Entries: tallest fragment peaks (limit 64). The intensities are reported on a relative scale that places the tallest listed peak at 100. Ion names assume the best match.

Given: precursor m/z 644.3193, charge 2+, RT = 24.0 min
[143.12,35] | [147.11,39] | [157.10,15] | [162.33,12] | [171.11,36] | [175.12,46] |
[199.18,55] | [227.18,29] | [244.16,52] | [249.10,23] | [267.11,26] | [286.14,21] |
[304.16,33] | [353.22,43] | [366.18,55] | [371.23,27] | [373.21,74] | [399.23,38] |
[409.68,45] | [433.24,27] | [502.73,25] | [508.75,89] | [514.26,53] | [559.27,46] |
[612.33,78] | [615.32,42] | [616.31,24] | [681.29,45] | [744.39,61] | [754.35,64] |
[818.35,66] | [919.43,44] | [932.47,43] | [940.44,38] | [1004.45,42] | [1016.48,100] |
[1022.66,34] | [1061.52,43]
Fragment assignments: 175.12 = y1 +R, 304.16 = y2 +E, 681.29 = y5 +TM(ox)E, 818.35 = y6 +H, 409.68 = y6^2+, 1004.45 = y8 +SV, 502.73 = y8^2+, 559.27 = y9^2+ +L, 171.11 = b2 +GL, 371.23 = b4 +LS, 754.35 = y6-64, 353.22 = b4-18, 143.12 = a2, 612.33 = prec-64^2+
Best hit: GLLSVHTM(ox)EER (confidence 0.99)
Theoretical neutral mass: 1286.6289 Da
Error: -3.8 ppm
Explained intensity: 38%
Order not fixed by the main ion series: G1-L2, T7-E9

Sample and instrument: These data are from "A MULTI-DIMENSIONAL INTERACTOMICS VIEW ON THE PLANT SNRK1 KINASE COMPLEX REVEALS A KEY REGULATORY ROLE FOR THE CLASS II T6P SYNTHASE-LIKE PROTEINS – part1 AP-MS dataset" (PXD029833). The sample was prepared from Arabidopsis thaliana. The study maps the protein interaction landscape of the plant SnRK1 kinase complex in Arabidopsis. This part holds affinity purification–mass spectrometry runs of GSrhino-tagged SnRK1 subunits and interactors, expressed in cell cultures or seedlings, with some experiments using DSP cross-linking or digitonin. Protein digestion was performed with trypsin.